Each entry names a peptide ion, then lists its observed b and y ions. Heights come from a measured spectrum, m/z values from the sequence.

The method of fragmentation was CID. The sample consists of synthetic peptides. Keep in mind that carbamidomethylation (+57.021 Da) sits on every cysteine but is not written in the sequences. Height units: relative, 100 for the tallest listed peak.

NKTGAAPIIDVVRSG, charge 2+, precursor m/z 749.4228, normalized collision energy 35
243.145	7	b2
319.172	2	y3
344.193	5	b3
401.214	2	b4
418.241	3	y4
429.756	3	y8²⁺
472.251	5	b5
491.272	2	b10²⁺
517.309	21	y5
543.289	22	b6
632.336	10	y6
668.391	6	b13²⁺
692.401	11	y14²⁺
711.907	4	b14²⁺
858.504	2	y8
866.509	4	b9
955.557	100	y9
981.536	13	b10
1026.594	29	y10
1080.605	2	b11
1097.631	8	y11
1154.653	43	y12
1179.673	3	b12
1255.700	50	y13

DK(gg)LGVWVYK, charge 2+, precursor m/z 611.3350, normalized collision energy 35
310.176	22	y2
358.172	29	b2
409.245	11	y3
432.753	2	y7²⁺
471.256	53	b3
528.278	5	b4
538.282	2	b8²⁺
553.821	73	y8²⁺
595.324	53	y4
627.346	18	b5
694.392	8	y5
751.414	100	y6
813.425	8	b6
864.498	90	y7
912.494	25	b7
1075.557	13	b8

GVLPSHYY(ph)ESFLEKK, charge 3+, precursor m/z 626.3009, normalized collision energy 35
270.181	5	b3
275.208	3	y2
376.221	2	y6²⁺
517.334	2	y4
562.257	1	y8²⁺
607.250	2	b10²⁺
643.789	1	y9²⁺
712.318	4	y10²⁺
737.326	1	b12²⁺
751.435	1	y6
755.834	8	y11²⁺
801.847	2	b13²⁺
804.361	100	y12²⁺
860.903	29	y13²⁺

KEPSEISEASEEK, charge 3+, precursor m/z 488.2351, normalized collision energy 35
147.113	4	y1
246.619	1	y4²⁺
258.145	16	b2
276.155	18	y2
282.137	4	y5²⁺
286.140	3	b5²⁺
342.682	35	b6²⁺
346.659	12	y6²⁺
355.198	2	b3
386.198	64	b7²⁺
390.175	100	y7²⁺
405.198	20	y3
442.230	31	b4
446.717	21	y8²⁺
450.719	89	b8²⁺
492.230	5	y4
511.238	2	y9²⁺
529.754	25	b10²⁺
554.754	3	y10²⁺
563.267	97	y5
571.272	91	b5
594.275	28	b11²⁺
603.280	12	y11²⁺
658.796	31	b12²⁺
667.802	8	y12²⁺
684.356	75	b6
692.310	50	y6
771.388	15	b7
779.342	74	y7
892.426	2	y8
900.431	6	b8

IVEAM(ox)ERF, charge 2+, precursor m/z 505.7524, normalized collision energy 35
166.086	3	y1
213.160	31	b2
322.187	3	y2
342.202	7	b3
399.676	8	y6²⁺
413.239	4	b4
423.213	25	b7²⁺
449.210	5	y7²⁺
451.230	7	y3
560.275	3	b5
598.265	8	y4
669.302	21	y5
689.317	2	b6
798.345	100	y6
845.419	6	b7
897.413	5	y7

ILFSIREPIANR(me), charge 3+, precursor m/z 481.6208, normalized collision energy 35
227.175	11	b2
292.679	2	y5²⁺
374.215	3	y3
430.255	1	b7²⁺
435.251	2	y7²⁺
461.276	1	b4
491.793	3	y8²⁺
535.324	11	b9²⁺
570.842	4	b10²⁺
584.352	1	y5
608.844	100	y10²⁺
627.864	2	b11²⁺
665.385	7	y11²⁺

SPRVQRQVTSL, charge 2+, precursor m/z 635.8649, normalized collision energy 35
219.134	19	y2
320.182	10	y3
341.193	19	b3
362.714	43	b6²⁺
416.238	5	y7²⁺
426.744	29	b7²⁺
440.262	14	b4
465.772	10	y8²⁺
476.278	19	b8²⁺
526.802	48	b9²⁺
543.823	86	y9²⁺
547.309	14	y5
568.320	29	b5
570.318	100	b10²⁺
592.349	43	y10²⁺
703.410	19	y6
724.421	19	b6
831.468	33	y7
930.537	57	y8

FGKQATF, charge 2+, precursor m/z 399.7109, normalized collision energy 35
166.086	77	y1
205.097	9	b2
267.134	28	y2
317.171	42	b6²⁺
326.177	62	y6²⁺
333.192	4	b3
338.171	5	y3
461.251	6	b4
466.230	3	y4
532.288	23	b5
594.325	20	y5
633.336	100	b6
651.346	37	y6

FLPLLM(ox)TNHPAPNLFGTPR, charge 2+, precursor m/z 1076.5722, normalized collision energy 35
430.241	4	y4
577.309	4	y5
731.416	4	b6
784.886	8	y14²⁺
832.464	4	b7
841.428	8	y15²⁺
897.970	4	y16²⁺
901.489	40	y8
946.507	100	b8
972.526	8	y9
1003.038	8	y18²⁺
1069.579	76	y10
1083.566	12	b9
1206.638	28	y11
1251.655	20	b11
1320.681	8	y12
1421.728	16	y13
1568.764	4	y14
1575.835	4	b14
1722.904	4	b15

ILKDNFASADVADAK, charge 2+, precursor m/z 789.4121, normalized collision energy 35
333.177	4	y3
355.270	3	b3
404.214	8	y4
470.297	12	b4
503.282	25	y5
584.340	7	b5
612.281	2	y12²⁺
618.309	11	y6
676.328	100	y13²⁺
680.841	2	b13²⁺
689.346	14	y7
716.359	2	b14²⁺
731.409	19	b6
732.870	21	y14²⁺
776.378	31	y8
802.446	8	b7
847.416	46	y9
889.478	5	b8
960.515	7	b9
994.484	18	y10
1075.542	20	b10
1108.527	26	y11
1174.610	8	b11
1223.554	47	y12
1245.647	5	b12
1351.649	9	y13
1360.674	34	b13
1431.711	5	b14

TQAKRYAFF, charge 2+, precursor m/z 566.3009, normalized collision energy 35
166.086	4	y1
230.114	42	b2
301.151	15	b3
313.155	29	y2
374.709	4	b6²⁺
384.192	1	y3
410.227	12	b7²⁺
416.229	1	y6²⁺
429.246	1	b4
451.748	30	y7²⁺
483.761	81	b8²⁺
515.777	12	y8²⁺
547.255	3	y4
585.347	12	b5
703.356	30	y5
748.410	11	b6
819.447	47	b7
831.451	31	y6
902.488	100	y7
966.516	9	b8

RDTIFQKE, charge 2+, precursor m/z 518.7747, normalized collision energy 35
272.135	8	b2
276.155	26	y2
373.183	2	b3
404.214	5	y3
445.248	3	b7²⁺
486.267	35	b4
551.282	7	y4
633.336	45	b5
761.394	100	b6
765.414	7	y6
889.489	11	b7